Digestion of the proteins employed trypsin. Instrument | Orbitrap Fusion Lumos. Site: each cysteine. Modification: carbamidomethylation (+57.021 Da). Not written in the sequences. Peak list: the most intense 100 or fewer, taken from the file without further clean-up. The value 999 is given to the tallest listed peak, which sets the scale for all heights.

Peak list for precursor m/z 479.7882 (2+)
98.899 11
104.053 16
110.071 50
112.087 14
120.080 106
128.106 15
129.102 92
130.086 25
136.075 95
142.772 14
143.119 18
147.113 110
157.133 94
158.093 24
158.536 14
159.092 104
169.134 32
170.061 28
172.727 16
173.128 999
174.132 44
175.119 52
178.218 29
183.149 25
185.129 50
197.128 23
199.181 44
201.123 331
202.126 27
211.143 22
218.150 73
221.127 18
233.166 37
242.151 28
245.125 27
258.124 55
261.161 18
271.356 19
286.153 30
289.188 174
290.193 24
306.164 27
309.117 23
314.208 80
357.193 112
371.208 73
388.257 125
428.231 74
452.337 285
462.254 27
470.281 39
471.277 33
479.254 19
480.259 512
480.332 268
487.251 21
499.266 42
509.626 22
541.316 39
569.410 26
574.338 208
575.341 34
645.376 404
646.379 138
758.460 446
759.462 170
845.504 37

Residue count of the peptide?
9 residues.

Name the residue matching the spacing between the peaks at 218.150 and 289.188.
The two peaks differ by 71.038; this matches alanine (A), residue mass 71.037.

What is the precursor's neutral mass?
M = (m/z − 1.00728) × 2 = 957.562 Da.

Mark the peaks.
  147.113 y1 +K
  218.150 y2 +A
  289.188 y3 +A
  388.257 y4 +V
  574.338 y5 +W
  645.376 y6 +A
  758.460 y7 +L
  201.123 b2 +SL
  314.208 b3 +L
  129.102 y1-H2O
  130.086 y1-NH3
  173.128 a2
  471.277 prec-NH3(2+)
  157.133 int LA-CO
  185.129 int LA
  242.151 int VAA
  258.124 int AW
  286.153 int WV
  357.193 int AWV
  371.208 int LAW
  428.231 int AWVA
  470.281 int LAWV
  159.092 imm W
  174.132 a2 13C
  202.126 b2 13C
  290.193 y3 13C
  575.341 y5 13C
  646.379 y6 13C
  759.462 y7 13C

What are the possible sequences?
SLLAWVAAK
Reliability: confident, 99%
Could also be: none

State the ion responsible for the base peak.
m/z 173.128 is labelled a2, which refers to the first 2 residues (SL), charge 1+, minus CO.

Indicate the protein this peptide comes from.
Mitochondrial ribonuclease P catalytic subunit (PRORP, O15091), residues 160 to 168.